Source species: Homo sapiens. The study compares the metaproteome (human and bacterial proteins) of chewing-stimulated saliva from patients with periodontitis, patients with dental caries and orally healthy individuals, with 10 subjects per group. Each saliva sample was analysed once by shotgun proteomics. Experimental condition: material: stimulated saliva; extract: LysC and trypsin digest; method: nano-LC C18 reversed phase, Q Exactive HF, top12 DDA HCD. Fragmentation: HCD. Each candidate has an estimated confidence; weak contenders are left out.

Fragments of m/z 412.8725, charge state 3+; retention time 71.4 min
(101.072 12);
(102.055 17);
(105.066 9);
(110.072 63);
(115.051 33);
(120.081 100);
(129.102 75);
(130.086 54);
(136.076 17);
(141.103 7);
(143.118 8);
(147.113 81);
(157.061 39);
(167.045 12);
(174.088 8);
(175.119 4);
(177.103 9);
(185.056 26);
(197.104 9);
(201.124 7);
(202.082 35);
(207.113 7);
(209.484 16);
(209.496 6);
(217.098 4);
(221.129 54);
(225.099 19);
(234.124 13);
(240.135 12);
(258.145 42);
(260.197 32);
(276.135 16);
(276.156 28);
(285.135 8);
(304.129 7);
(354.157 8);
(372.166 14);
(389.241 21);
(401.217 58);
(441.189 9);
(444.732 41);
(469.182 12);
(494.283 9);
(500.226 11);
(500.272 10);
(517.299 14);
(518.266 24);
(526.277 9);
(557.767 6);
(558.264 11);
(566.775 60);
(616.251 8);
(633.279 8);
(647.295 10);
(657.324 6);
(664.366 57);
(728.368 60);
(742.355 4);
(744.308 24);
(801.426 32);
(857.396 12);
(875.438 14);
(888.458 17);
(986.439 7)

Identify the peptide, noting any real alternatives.
SNFSHFQIEK
Est. probability: 99%
Alternative assignments: nothing close

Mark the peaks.
mz,ion
101.07,Imm-Q
102.06,Imm-E
110.07,Imm-H
120.08,Imm-F
129.10,y1-H2O
130.09,y1-NH3
147.11,y1
174.09,a2
185.06,b2-NH3
197.10,internal SH-CO
202.08,b2
225.10,internal SH
258.15,y2-H2O
276.14,internal FQ
276.16,y2
285.14,internal HF
354.16,internal FSH-H2O
372.17,internal FSH
389.24,y3
401.22,y6++
444.73,y7++
500.23,internal SHFQ
500.27,y4-NH3
517.30,y4
518.27,y8++
526.28,internal HFQI
566.78,y9-NH3++
664.37,y5
801.43,y6
888.46,y7

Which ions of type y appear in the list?
y1, y2, y3, y4, y5, y6, y7 and y8.